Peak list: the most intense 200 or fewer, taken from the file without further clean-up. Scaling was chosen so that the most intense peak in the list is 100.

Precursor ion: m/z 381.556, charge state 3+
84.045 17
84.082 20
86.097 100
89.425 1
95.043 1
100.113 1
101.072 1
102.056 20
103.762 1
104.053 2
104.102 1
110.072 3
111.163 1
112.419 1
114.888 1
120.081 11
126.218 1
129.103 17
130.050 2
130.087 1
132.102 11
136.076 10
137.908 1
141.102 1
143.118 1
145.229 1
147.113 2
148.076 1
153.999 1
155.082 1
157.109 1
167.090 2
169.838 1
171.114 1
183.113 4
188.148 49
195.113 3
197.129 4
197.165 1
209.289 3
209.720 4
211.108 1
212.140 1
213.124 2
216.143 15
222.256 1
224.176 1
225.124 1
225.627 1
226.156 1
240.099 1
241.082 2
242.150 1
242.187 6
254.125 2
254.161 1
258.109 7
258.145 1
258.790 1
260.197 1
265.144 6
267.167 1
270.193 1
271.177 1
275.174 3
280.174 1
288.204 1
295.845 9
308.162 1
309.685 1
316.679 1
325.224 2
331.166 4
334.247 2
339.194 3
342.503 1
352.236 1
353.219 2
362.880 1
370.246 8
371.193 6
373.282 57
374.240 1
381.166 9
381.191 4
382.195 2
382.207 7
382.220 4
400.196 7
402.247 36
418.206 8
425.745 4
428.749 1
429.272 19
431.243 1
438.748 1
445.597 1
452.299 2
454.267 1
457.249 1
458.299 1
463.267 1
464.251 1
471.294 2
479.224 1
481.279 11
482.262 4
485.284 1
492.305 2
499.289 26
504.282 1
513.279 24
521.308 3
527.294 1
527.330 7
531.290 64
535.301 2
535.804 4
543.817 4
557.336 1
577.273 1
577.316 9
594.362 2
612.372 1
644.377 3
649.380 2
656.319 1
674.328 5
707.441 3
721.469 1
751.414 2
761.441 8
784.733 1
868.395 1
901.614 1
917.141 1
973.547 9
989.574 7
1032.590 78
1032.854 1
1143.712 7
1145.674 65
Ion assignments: 132.102 -> y1 +L; 288.204 -> y2 +R; 402.247 -> y3 +N; 531.290 -> y4 +E; 644.377 -> y5 +L; 242.187 -> b2 +KL; 370.246 -> b3 +Q; 499.289 -> b4 +E; 612.372 -> b5 +L; 270.193 -> y2-H2O; 271.177 -> y2-NH3; 513.279 -> y4-H2O; 224.176 -> b2-H2O; 352.236 -> b3-H2O; 353.219 -> b3-NH3; 481.279 -> b4-H2O; 482.262 -> b4-NH3; 594.362 -> b5-H2O; 471.294 -> a4; 371.193 -> internal-LQE; 400.196 -> internal-ENR; 84.045 -> imm. E-H2O; 84.082 -> imm. K-NH3; 86.097 -> imm. L/I; 101.072 -> imm. Q; 102.056 -> imm. E
Match: KLQELENRL, 99%
Modifications: none | Molecular formula: C49H87N15O16 | Explained intensity: 40% | Backbone bonds with an ion: 7 of 8 | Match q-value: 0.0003 | Protein: Nesprin-2 (SYNE2, Q8WXH0) | Residues: 2291-2299 | Measured neutral mass: 1141.646 Da

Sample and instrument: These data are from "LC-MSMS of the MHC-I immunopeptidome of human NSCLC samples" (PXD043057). Sample: Homo sapiens. Recorded for this sample: material: lung tumor tissue; clinical group: non-small cell lung carcinoma; extract: MHC class I immunoprecipitation (W6/32), eluted peptides. Protease treatment was omitted before the peptides were measured. MS/MS acquired on orbitrap.